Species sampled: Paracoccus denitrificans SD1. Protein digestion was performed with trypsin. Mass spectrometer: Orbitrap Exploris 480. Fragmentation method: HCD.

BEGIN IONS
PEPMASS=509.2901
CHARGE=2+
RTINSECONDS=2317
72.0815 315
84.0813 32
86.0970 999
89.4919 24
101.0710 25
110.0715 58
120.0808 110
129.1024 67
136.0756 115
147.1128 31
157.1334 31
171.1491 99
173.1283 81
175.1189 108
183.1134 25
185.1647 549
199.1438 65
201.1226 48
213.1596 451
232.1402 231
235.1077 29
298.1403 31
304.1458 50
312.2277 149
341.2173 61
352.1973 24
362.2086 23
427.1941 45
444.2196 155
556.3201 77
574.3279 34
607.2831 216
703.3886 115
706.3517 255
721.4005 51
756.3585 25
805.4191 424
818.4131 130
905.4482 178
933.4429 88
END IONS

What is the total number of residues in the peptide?
It has 9 residues.

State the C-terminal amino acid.
Arginine, i.e. R.

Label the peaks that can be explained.
mz,ion
175.1189,y1 +R
232.1402,y2 +G
444.2196,y4 +PD
607.2831,y5 +Y
304.1458,y5++
706.3517,y6 +V
805.4191,y7 +V
213.1596,b2 +VI
312.2277,b3 +V
427.1941,y4-NH3
185.1647,a2
171.1491,internal-VV-CO
199.1438,internal-VV
362.2086,internal-VVY
72.0815,imm. V
86.0970,imm. L/I
136.0756,imm. Y

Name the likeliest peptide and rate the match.
VIVVYPDGR
Est. probability: 99%

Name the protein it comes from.
Signal transduction histidine kinase regulating citrate/malate metabolism (Pden_0539, A1AZF7), residues 134 to 142.

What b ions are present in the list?
b2 and b3.

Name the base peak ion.
The ion observed at m/z 86.0970 is imm. L/I. It represents the immonium ion of leucine or isoleucine.

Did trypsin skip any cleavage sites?
No missed cleavages.